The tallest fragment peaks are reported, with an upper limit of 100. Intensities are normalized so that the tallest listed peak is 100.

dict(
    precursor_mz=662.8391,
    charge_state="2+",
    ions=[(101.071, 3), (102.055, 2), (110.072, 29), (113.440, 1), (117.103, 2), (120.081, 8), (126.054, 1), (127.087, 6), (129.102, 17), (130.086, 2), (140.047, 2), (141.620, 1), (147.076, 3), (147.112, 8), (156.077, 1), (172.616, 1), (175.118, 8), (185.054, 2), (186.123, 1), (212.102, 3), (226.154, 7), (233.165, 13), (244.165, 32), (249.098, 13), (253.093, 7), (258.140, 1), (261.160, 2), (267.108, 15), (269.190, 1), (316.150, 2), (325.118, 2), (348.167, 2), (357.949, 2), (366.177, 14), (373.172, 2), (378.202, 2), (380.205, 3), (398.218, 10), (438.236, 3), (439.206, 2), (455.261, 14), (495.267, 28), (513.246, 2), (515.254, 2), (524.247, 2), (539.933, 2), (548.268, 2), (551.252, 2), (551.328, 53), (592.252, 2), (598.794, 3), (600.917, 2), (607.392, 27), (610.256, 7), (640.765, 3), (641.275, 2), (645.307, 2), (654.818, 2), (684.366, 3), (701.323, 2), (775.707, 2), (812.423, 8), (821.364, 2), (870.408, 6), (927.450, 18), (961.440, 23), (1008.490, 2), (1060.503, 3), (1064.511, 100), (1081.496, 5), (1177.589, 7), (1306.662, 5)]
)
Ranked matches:
* FIHDQTQPNPK | 0.99
Monoisotopic mass: 1323.6571 Da
Mass error: +4.9 ppm
Backbone bonds with an ion: 8 of 10
Source protein: Citrate transport protein (NEMVEDRAFT_v1g237474, A7SSE4)
Protein's organism: Nematostella vectensis
Peak labels:
mz,ion
101.071,imm Q
110.072,imm H
120.081,imm F
129.102,y1-H2O
130.086,y1-NH3
147.112,y1
212.102,internal-PN
226.154,y2-H2O
233.165,a2
244.165,y2
253.093,internal-HD
261.160,b2
366.177,internal-IHD
380.205,b3-H2O
398.218,b3
438.236,y4-NH3
455.261,y4
513.246,b4
524.247,y9-NH3++
684.366,y6
812.423,y7
870.408,b7
927.450,y8
1064.511,y9
1081.496,b9
1177.589,y10

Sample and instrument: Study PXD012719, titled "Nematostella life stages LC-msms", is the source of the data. Sample from Nematostella vectensis. enzyme=trypsin. The mass spectrometer was Q Exactive. Fragment m/z values are singly charged equivalents where a charge could be assigned, and as recorded otherwise.